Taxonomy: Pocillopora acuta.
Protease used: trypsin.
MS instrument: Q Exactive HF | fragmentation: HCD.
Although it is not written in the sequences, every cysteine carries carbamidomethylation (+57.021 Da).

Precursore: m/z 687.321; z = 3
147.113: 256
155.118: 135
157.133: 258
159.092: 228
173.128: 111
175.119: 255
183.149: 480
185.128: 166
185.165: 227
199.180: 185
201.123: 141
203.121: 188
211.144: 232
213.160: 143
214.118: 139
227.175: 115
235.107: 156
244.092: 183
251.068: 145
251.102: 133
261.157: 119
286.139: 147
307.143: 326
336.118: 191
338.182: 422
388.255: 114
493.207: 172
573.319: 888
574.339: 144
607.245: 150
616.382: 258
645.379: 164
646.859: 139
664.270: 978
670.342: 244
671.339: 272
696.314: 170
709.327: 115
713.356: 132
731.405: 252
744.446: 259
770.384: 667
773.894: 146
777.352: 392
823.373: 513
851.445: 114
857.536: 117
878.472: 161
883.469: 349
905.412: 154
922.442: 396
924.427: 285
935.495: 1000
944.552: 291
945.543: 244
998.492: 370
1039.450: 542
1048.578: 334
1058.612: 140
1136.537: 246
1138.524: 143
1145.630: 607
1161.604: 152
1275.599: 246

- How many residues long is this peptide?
  Its length is 18 residues.

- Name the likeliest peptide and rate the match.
  GNFKDFNVVDFLGNGECK
Match confidence: confident

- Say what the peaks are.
  y6 (664.27), y9 (1039.45), b7 (823.37), b8 (922.44), y7 (777.35), y2 (307.14), y8 (924.43), y1 (147.11), b10 (1136.54), y4 (493.21), b8-17 (905.41), y5 (607.25), y10 (1138.52), b6 (709.33)